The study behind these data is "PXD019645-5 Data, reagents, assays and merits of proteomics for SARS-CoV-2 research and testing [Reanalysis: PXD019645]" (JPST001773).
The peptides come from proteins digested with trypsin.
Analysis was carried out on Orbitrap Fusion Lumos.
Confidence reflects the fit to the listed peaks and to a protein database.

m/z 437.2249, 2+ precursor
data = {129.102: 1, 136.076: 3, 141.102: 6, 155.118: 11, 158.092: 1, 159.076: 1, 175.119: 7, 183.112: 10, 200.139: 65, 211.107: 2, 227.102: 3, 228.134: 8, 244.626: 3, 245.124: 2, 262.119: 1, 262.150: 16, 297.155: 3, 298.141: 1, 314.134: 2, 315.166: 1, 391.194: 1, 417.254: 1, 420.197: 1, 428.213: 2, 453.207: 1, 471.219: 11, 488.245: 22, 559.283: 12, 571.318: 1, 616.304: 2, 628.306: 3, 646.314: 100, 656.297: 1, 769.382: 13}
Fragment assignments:
175.119  y1
262.150  y2
391.194  y3
488.245  y4
244.626  y4++
559.283  y5
646.314  y6
228.134  b2
315.166  b3
158.092  y1-NH3
245.124  y2-NH3
471.219  y4-NH3
628.306  y6-H2O
211.107  b2-NH3
297.155  b3-H2O
298.141  b3-NH3
200.139  a2
159.076  SA internal
227.102  PE internal
314.134  PES internal
First choice: NISAPESR
Confidence in the match: 0.99
Molecular formula: C35H60N12O14; Monoisotopic mass: 872.4352 Da; Error: +0.1 ppm; Intensity explained: 83%; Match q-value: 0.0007